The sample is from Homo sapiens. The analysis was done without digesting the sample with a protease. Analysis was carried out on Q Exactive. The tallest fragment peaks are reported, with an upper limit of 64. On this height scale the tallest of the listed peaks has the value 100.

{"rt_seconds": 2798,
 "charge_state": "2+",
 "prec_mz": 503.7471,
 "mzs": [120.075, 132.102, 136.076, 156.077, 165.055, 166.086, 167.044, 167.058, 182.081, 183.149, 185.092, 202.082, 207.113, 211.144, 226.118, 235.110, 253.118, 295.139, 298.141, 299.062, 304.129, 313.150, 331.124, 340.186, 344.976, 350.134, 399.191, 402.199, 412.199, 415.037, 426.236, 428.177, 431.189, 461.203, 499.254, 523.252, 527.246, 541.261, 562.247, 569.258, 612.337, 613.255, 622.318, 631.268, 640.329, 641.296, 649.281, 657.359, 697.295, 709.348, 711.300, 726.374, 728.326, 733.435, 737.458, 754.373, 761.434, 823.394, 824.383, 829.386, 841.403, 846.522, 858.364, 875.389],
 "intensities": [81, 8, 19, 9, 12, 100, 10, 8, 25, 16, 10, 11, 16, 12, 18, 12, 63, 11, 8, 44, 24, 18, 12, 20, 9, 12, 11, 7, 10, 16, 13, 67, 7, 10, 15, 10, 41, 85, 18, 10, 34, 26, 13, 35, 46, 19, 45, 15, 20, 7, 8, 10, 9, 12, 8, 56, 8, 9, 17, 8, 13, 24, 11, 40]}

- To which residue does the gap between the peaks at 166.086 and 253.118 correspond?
  It works out to 87.032, which fits serine (S) (residue mass 87.032).

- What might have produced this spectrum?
  LPSQDVNSF (confidence 0.99)

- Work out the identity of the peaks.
  y1	166.09
a2	183.15
b2	211.14
y2-H2O	235.11
y2	253.12
PSQ-H2O internal	295.14
PSQ internal	313.15
SQD internal	331.12
y3-NH3	350.13
b4	426.24
PSQD internal	428.18
b5-H2O	523.25
PSQDV internal	527.25
b5	541.26
a6	612.34
b6-H2O	622.32
b6	640.33
a7	726.37
b7	754.37
b8-H2O	823.39
b8-NH3	824.38
b8	841.40
y8-H2O	875.39